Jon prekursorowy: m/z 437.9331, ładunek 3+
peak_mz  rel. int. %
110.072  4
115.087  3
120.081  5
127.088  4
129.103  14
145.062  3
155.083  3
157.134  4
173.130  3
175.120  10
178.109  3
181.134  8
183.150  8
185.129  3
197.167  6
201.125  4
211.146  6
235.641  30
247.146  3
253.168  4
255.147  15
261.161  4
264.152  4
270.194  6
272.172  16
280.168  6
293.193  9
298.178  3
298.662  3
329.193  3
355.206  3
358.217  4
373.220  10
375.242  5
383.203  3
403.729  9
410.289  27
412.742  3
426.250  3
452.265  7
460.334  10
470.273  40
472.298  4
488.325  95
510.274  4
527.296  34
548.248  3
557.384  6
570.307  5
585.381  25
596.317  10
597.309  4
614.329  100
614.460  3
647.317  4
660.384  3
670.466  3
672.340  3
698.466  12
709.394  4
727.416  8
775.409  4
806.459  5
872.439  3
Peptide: KVFLPLSGPTPR [secure, 99%]
Modifications: none
Error: +4.9 ppm
Bonds covered: 9 of 11
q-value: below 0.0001
Protein match: Ferredoxin (DEACI_1551, A0A8S0W3F2)
Taxon: Acididesulfobacillus acetoxydans
Order not fixed by the main ion series: K1-F3
Peak labels: 120.081 [Imm-F] | 127.088 [int. GP-28] | 145.062 [int. SG] | 155.083 [int. GP] | 173.130 [int. LS-28] | 175.120 [y_1] | 178.109 [y_3-18^2+] | 201.125 [int. LS] | 211.146 [b_2-17] | 235.641 [y_4^2+] | 247.146 [int. VF] | 255.147 [y_2-17] | 261.161 [int. FL] | 264.152 [y_5^2+] | 272.172 [y_2] | 280.168 [int. PLS-18] | 293.193 [b_5^2+] | 298.178 [int. PLS] | 298.662 [y_6-18^2+] | 355.206 [y_3-18] | 358.217 [b_3-17] | 373.220 [y_3] | 375.242 [b_3] | 403.729 [y_8-18^2+] | 412.742 [y_8^2+] | 452.265 [y_4-18] | 470.273 [y_4] | 488.325 [b_4] | 510.274 [y_5-17] | 527.296 [y_5] | 557.384 [a_5] | 585.381 [b_5] | 596.317 [y_6-18] | 597.309 [y_6-17] | 614.329 [y_6] | 670.466 [a_6] | 698.466 [b_6] | 709.394 [y_7-18] | 727.416 [y_7] | 806.459 [y_8-18]

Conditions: The sample was obtained from Acididesulfobacillus acetoxydans. Proteins were digested with trypsin. The peptide ions were fragmented by HCD; the mass spectrometer was Orbitrap Exploris 480.